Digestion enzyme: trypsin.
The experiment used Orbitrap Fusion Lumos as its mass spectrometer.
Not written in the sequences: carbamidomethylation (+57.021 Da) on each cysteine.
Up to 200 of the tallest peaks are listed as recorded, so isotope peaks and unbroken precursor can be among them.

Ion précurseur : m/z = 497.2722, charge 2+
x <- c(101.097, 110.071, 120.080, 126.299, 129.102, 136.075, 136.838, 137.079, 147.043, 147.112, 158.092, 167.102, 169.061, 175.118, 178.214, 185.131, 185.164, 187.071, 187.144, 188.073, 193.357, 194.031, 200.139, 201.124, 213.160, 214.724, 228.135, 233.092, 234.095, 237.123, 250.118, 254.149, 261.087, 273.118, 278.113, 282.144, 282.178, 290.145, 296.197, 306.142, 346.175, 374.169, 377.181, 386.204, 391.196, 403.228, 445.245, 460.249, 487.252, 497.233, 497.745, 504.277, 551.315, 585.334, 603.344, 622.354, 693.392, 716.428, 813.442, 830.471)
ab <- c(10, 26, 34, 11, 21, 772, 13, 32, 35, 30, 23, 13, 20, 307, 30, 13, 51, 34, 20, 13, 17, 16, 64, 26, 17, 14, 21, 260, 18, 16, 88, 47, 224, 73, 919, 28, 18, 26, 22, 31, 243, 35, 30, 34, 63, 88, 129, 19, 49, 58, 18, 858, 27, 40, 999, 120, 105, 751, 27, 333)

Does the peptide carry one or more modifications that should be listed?
None to report.

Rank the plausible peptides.
YNIVTLDR
Confidence: high, 99%

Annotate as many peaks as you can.
175.12: y1+
290.15: y2+
403.23: y3+
504.28: y4+
603.34: y5+
716.43: y6+
830.47: y7+
278.11: b2+
391.20: b3+
158.09: y1-NH3+
273.12: y2-NH3+
386.20: y3-NH3+
487.25: y4-NH3+
585.33: y5-H2O+
813.44: y7-NH3+
261.09: b2-NH3+
374.17: b3-NH3+
250.12: a2+
185.16: int IV-CO
200.14: int NI-CO
201.12: int VT
213.16: int IV
228.14: int NI
136.08: imm Y
137.08: imm Y isotope

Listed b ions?
b2 and b3.

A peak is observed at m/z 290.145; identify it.
Peak m/z 290.145 -> y2+: the last 2 residues (DR), charge 1+.

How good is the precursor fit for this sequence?
The computed m/z is 497.2718; the error is therefore +0.8 ppm.

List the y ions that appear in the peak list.
y1, y2, y3, y4, y5, y6 and y7.